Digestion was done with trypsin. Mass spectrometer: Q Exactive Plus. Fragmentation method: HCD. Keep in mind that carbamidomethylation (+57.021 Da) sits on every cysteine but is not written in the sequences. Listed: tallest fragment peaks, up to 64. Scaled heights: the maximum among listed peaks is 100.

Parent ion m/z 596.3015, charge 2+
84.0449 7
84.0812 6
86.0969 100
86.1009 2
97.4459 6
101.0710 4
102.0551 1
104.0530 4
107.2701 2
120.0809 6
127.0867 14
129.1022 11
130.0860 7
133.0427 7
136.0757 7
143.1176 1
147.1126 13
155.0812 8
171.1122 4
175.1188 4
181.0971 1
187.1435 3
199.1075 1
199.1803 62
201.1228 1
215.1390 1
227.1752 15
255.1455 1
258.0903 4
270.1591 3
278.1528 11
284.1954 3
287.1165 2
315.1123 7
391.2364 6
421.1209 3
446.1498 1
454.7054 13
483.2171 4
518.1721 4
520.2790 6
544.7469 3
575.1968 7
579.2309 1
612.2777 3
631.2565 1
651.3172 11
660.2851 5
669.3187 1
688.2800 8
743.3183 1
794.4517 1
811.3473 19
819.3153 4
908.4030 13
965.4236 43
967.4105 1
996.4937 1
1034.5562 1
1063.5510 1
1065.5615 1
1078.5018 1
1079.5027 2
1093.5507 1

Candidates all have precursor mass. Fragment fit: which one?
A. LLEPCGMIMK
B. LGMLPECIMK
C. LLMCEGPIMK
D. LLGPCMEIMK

Pick D, LLGPCMEIMK. Matches (b and y ions) = 7 for A, 5 for B, 7 for C and 13 for D.

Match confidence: 99%
Assigned peaks: immonium L/I at 86.0969 | a2 at 199.1803 | y8 at 965.4236 | y6 at 811.3473 | b2 at 227.1752 | internal GP-28 at 127.0867 | y1 at 147.1126 | y7^2 at 454.7054 | y7 at 908.4030 | y5 at 651.3172 | y2 at 278.1528 | y1-18 at 129.1022 | internal GP at 155.0812 | internal GPC at 315.1123 | y1-17 at 130.0860 | immonium C(cam) at 133.0427 | immonium E-18 at 84.0449 | immonium K-17 at 84.0812 | y3 at 391.2364 | y4 at 520.2790 | y8^2 at 483.2171 | internal PCME at 518.1721 | immonium M at 104.0530 | internal LG at 171.1122 | internal PC at 258.0903 | internal CME at 421.1209 | b3 at 284.1954 | y9 isotope at 1079.5027 | internal GPCM at 446.1498 | immonium E at 102.0551 | internal PCMEI at 631.2565 | y9 at 1078.5018 | internal LG-28 at 143.1176